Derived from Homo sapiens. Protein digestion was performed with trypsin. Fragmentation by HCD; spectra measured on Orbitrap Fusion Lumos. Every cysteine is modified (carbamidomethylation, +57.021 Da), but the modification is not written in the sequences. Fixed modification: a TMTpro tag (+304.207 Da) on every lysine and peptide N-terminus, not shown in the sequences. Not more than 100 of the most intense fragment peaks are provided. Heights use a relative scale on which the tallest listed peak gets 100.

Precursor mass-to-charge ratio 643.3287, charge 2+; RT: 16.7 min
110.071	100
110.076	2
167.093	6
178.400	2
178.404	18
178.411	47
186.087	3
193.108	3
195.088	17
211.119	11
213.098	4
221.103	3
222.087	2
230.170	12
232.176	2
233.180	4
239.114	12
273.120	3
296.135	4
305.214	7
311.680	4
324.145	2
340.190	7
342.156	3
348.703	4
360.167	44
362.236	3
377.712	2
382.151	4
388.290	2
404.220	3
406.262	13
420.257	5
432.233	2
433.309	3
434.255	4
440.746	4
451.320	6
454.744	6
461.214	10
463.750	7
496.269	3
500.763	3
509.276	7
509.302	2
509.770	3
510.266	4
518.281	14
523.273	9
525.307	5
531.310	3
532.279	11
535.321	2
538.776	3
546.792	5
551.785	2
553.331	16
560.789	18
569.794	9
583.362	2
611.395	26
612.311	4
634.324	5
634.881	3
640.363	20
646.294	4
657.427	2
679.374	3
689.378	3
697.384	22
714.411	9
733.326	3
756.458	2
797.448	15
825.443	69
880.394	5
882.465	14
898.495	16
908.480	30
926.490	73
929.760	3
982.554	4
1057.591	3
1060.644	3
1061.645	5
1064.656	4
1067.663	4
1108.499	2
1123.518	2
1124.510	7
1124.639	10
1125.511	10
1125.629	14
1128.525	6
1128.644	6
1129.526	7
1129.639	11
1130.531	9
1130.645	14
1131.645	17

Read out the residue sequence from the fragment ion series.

Precursor m/z 643.3287 at 2+ works out to 1284.643 Da neutral mass.

y series (read from the C-terminus; start 19.018, water plus a proton):
y 360.167: +341.149 = residues left unassigned
y 461.214: +101.047 = T
y 646.294: +185.080 = a gap, perhaps A + N, or G + Q
y 733.326: +87.032 = S
y 880.394: +147.068 = F
Last y ion to MH+: 405.26 = T with the terminal +304.21

The b series is read from the N-terminus and starts from a proton (1.007):
b1 406.262: +405.255 = T with the terminal +304.21
b2 553.331: +147.069 = F
b3 640.363: +87.032 = S
b4 697.384: +57.021 = G
b5 825.443: +128.059 = Q
b6 926.490: +101.047 = T
Difference between MH+ less water and the last b ion: 341.15 = residues left unassigned

Partial sequence: TFSGQT<gap 341.149>.

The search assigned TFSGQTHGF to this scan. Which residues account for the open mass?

- HGF: calculated 341.149, observed 341.149
The whole peptide comes to 1284.642 Da, against 1284.643 measured.

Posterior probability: 99%
Identified fragments:
360.167  y3
461.214  y4
646.294  y6
733.326  y7
880.394  y8
406.262  b1
553.331  b2
640.363  b3
697.384  b4
825.443  b5
926.490  b6
532.279  b7++
560.789  b8++
342.156  y3-H2O
535.321  b2-H2O
679.374  b4-H2O
908.480  b6-H2O
523.273  b7-H2O++
551.785  b8-H2O++
797.448  a5
898.495  a6
634.324  precursor-H2O++
167.093  int(HG-CO)
186.087  int(GQ)
195.088  int(HG)
211.119  int(TH-CO)
221.103  int(TH-H2O)
239.114  int(TH)
273.120  int(SGQ)
296.135  int(THG)
110.071  immonium H
305.214  tag ion